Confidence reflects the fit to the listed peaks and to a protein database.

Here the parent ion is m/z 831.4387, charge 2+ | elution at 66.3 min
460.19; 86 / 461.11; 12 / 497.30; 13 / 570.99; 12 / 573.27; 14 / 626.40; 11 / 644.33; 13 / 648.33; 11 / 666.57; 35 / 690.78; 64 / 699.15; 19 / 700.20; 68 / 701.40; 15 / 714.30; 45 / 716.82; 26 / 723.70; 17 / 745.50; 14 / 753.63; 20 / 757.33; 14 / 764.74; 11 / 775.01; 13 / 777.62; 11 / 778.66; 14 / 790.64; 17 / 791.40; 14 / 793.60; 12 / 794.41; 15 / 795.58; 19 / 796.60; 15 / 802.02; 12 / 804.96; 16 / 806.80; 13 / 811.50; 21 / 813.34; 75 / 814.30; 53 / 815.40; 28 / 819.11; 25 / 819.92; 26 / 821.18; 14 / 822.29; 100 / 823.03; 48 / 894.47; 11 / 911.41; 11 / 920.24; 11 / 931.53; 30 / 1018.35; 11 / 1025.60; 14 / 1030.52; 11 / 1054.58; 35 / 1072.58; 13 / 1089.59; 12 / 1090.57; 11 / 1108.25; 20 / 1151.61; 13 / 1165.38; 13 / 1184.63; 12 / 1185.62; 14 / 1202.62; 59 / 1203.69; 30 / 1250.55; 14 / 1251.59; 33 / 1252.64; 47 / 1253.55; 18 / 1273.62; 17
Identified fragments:
460.19 y4
573.27 y5 +L
644.33 y6 +A
745.50 y7 +T
931.53 y9 +VS
1030.52 y10 +V
1273.62 y12 +DQ
1018.35 b9
1089.59 b10 +A
1202.62 b11 +L
714.30 b6-NH3
1072.58 b10-NH3
1184.63 b11-H2O
1185.62 b11-NH3
822.29 precursor-H2O^2
461.11 y4 M+1
1203.69 b11 M+1
Proposed sequence: QFIDQVVSTALPESK, probability 99%
Modified residues: none
Formula: C74H120N18O25
Mass error: -2.6 ppm
Cleavages seen: 7 of 14
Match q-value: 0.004
Neutral mass: 1660.863 Da

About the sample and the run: Only two runs are present: one labelled as a control and one labelled 'PDSSalt', probably a salt treatment or a different sample type. The protein sample was treated with trypsin for digestion. Ion dissociation was performed by CID. Fragment m/z values are accurate only to about 0.5.